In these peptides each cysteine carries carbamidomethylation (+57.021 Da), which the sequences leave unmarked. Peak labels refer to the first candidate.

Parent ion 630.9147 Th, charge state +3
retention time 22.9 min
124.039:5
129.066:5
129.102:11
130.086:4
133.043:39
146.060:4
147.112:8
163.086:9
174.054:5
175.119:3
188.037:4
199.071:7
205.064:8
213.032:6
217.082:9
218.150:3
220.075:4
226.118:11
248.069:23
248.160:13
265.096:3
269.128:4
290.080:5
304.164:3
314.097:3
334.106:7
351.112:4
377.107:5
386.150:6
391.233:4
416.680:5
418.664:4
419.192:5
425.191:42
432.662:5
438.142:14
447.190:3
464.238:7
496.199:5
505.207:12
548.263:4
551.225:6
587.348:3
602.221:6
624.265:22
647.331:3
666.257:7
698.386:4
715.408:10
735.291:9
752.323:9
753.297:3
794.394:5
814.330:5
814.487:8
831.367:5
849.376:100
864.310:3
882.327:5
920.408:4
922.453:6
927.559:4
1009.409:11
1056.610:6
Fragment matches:
m/z 129.102: y1-H2O
m/z 130.086: y1-NH3
m/z 133.043: immonium C(cam)
m/z 147.112: y1
m/z 199.071: internal-SE-H2O
m/z 217.082: internal-SE
m/z 220.075: a2
m/z 226.118: internal-PQ
m/z 248.069: b2
m/z 248.160: y2
m/z 290.080: internal-EC
m/z 304.164: internal-W(kyn)L
m/z 351.112: internal-CW(kyn)
m/z 386.150: internal-CPQ
m/z 416.680: y7-NH3 2+
m/z 419.192: internal-W(kyn)LD
m/z 425.191: y7 2+
m/z 438.142: b3
m/z 464.238: y4
m/z 496.199: y8-H2O 2+
m/z 505.207: y8 2+
m/z 551.225: b4
m/z 602.221: internal-PQCSE
m/z 624.265: y5
m/z 666.257: b5
m/z 752.323: y6
m/z 831.367: y7-H2O
m/z 849.376: y7
m/z 864.310: b7-H2O
m/z 882.327: b7
m/z 1009.409: y8
Assignment: SCW(kyn)LDSECPQCSETK [probable]
PTMs: oxidation to kynurenine on W3
Molecular formula: C74H115N21O31S3
Calculated monoisotopic mass: 1889.7230 Da
Precursor mass error: -0.4 ppm
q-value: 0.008
Precursor neutral mass: 1889.722 Da

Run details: Proteins were proteolysed with trypsin. MS2 fragmentation method: HCD.